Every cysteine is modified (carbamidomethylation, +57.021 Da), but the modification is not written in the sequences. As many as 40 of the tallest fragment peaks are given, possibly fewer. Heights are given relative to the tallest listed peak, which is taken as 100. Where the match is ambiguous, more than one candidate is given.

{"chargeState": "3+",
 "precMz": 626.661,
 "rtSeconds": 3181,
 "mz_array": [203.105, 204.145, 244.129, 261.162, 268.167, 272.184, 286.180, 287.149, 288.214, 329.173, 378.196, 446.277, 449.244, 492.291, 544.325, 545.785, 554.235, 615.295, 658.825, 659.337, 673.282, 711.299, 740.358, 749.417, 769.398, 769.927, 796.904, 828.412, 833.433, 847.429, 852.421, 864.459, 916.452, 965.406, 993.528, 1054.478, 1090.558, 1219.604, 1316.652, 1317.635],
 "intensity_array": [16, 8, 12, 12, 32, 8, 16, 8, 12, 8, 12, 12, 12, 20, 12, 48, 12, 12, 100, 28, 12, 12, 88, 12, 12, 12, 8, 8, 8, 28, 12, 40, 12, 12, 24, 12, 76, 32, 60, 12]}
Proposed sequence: LATLYPEPEDKEAFVR (confidence 0.99)
Chemical formula: C86H132N20O27; Matched intensity: 67%; Order taken from the database: L1-A2, P8-E9, K11-E12, A13-V15
Peak assignments:
492.291,y4
749.417,y6 +KE
864.459,y7 +D
1090.558,y9 +PE
545.785,y9 2+
1219.604,y10 +E
1316.652,y11 +P
658.825,y11 2+
740.358,y12 2+ +Y
796.904,y13 2+ +L
847.429,y14 2+ +T
286.180,b3 +LAT
852.421,b15 2+
268.167,b3-H2O
244.129,internal DK
449.244,internal ATLY

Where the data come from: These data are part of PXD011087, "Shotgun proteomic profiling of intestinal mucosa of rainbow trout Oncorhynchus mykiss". Derived from Oncorhynchus mykiss. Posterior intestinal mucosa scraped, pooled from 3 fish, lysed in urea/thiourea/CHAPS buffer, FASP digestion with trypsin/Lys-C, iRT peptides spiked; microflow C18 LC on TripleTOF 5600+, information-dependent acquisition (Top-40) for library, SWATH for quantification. Experimental condition: material: posterior intestinal mucosa; treatment: Yersinia ruckeri biotype 2 (A7959-11) bath exposure; time: 3 days post exposure; extract: FASP tryptic digest. Cleavage enzyme: trypsin. Spectrometer: TripleTOF 5600.